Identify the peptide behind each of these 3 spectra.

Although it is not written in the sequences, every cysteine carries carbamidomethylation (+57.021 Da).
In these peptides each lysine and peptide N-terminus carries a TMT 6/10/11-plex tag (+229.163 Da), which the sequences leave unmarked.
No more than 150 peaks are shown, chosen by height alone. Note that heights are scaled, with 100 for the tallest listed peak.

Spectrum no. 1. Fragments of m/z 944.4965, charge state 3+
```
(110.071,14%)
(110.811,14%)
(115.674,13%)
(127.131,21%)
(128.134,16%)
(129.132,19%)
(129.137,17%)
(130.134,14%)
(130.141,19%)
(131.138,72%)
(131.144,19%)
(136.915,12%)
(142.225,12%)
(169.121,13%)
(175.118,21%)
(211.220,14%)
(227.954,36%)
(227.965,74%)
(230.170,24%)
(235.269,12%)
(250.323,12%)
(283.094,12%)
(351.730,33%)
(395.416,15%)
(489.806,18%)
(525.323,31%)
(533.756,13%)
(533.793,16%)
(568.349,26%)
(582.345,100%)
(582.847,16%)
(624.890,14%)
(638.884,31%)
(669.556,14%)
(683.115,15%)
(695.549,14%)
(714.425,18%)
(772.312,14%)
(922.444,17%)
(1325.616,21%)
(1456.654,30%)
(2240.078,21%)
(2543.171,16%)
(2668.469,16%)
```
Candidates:
  KDLYANIVMSGGTTMYPGIADR [90%]
Elemental formula: C119[13C]8H205N29[15N]2O37S2; Cleavages seen: 9 of 21; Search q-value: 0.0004; Order taken from the database: K1-D2, L3-Y4, S10-T14, M15-D21
Labelled peaks: y1 = 175.118 | y8 = 922.444 | y13 = 1325.616 | y14 = 1456.654 | b2^2 = 351.730 | b4^2 = 489.806 | b5^2 = 525.323 | b6^2 = 582.345 | b7^2 = 638.884 | tag ion = 230.170 | reporter ion = 127.131 | reporter ion = 128.134 | reporter ion = 129.132 | reporter ion = 129.137 | reporter ion = 130.134 | reporter ion = 130.141 | reporter ion = 131.138 | reporter ion = 131.144 | b6^2 M+1 = 582.847

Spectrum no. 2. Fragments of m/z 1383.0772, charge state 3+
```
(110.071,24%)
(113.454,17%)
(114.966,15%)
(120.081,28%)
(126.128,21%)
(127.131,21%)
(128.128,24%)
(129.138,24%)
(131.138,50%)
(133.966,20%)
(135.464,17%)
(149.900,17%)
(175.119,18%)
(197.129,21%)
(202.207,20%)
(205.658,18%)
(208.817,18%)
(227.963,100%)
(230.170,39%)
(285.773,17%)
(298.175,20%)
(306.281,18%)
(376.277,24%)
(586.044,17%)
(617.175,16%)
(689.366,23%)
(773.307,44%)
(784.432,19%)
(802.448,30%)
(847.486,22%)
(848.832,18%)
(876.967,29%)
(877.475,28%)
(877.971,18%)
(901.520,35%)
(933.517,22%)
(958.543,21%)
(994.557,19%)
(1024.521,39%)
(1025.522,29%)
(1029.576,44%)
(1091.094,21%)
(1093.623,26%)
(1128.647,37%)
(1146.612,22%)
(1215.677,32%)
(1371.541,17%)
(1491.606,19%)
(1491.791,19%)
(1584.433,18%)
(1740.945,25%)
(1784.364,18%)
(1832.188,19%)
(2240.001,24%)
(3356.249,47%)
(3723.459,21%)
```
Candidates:
  EGSVSIVGAVSPPGGDFSDPVTSATLGIVQVFWGLDK [90%]
Elemental formula: C183[13C]8H298N42[15N]2O58; Cleavages seen: 11 of 36; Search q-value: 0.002; Order taken from the database: E1-S5, P12-Q30, W33-D36
Labelled peaks: y1 = 376.277 | y5 = 847.486 | y6 = 994.557 | y7 = 1093.623 | b5 = 689.366 | b6 = 802.448 | b7 = 901.520 | b8 = 958.543 | b9 = 1029.576 | b10 = 1128.647 | b11 = 1215.677 | int(PVT) = 298.175 | immonium F = 120.081 | tag ion = 230.170 | reporter ion = 126.128 | reporter ion = 127.131 | reporter ion = 128.128 | reporter ion = 129.138 | reporter ion = 131.138

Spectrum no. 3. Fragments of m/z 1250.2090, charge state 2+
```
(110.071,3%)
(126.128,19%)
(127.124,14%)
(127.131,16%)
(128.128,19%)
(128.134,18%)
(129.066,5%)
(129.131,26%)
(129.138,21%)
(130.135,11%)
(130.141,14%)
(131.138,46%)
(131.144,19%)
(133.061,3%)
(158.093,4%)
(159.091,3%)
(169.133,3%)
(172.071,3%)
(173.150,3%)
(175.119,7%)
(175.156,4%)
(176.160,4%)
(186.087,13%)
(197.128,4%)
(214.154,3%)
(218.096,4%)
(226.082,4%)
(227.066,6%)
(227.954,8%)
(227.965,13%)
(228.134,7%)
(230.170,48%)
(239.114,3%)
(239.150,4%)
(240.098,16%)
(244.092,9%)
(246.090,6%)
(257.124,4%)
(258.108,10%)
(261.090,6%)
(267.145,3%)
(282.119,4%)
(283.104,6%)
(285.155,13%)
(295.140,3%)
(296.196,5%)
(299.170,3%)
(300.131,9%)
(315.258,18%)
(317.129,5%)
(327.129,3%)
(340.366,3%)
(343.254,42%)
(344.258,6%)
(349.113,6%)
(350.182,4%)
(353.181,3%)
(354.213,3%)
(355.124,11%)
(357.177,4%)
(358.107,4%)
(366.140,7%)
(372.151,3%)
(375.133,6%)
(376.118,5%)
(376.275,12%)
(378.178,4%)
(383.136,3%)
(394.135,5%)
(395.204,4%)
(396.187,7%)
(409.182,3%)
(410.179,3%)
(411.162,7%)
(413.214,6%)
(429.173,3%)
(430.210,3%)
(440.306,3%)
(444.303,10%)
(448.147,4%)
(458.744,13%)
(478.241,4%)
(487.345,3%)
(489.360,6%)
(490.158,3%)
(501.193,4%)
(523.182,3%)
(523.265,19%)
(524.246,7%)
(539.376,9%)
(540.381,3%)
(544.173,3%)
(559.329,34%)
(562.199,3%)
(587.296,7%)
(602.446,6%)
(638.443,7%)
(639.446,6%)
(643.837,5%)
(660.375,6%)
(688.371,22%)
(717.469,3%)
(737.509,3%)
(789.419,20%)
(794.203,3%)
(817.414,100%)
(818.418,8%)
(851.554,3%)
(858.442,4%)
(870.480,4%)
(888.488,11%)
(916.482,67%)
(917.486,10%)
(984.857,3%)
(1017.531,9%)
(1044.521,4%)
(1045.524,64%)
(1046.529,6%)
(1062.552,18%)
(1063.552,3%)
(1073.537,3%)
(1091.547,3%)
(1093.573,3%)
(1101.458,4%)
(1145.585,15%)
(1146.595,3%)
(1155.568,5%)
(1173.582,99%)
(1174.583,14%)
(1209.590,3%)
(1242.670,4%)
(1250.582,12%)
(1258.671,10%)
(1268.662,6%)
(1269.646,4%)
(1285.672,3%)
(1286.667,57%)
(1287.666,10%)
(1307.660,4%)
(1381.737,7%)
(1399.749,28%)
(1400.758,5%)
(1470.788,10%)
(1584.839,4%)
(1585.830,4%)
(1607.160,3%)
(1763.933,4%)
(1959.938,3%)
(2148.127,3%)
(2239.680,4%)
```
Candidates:
  LPVVVGGLLDVDCSEDIIK [90%]
Elemental formula: C106[13C]8H193N23[15N]2O34S; Cleavages seen: 12 of 18; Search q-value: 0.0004; Protein: Clathrin heavy chain (Chc, P29742); Order taken from the database: L8-D10, V11-D12, C13-E15
Labelled peaks: y1 = 376.275 | y2 = 489.360 | y3 = 602.446 | y4 = 717.469 | y7 = 1093.573 | y9 = 1307.660 | b1 = 343.254 | b2 = 440.306 | b3 = 539.376 | b4 = 638.443 | b5 = 737.509 | b7 = 851.554 | a1 = 315.258 | tag ion = 230.170 | reporter ion = 126.128 | reporter ion = 127.124 | reporter ion = 127.131 | reporter ion = 128.128 | reporter ion = 128.134 | reporter ion = 129.131 | reporter ion = 129.138 | reporter ion = 130.135 | reporter ion = 130.141 | reporter ion = 131.138 | reporter ion = 131.144 | b1 M+1 = 344.258 | b3 M+1 = 540.381 | b4 M+1 = 639.446

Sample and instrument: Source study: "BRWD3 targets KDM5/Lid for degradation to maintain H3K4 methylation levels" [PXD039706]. Organism of origin: Drosophila melanogaster. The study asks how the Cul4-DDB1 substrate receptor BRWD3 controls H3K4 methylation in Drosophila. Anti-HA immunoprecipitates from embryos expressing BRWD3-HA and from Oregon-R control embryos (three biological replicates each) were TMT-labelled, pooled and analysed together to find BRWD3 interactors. Sample conditions: material: embryos; time: 18-24 h after egg laying; extract: anti-HA immunoprecipitation; mixed conditions: BRWD3-HA IP and Oregon-R control IP, 3 replicates each. The digestion used trypsin. Mass spectrometer: Orbitrap Fusion. Fragmentation method: HCD.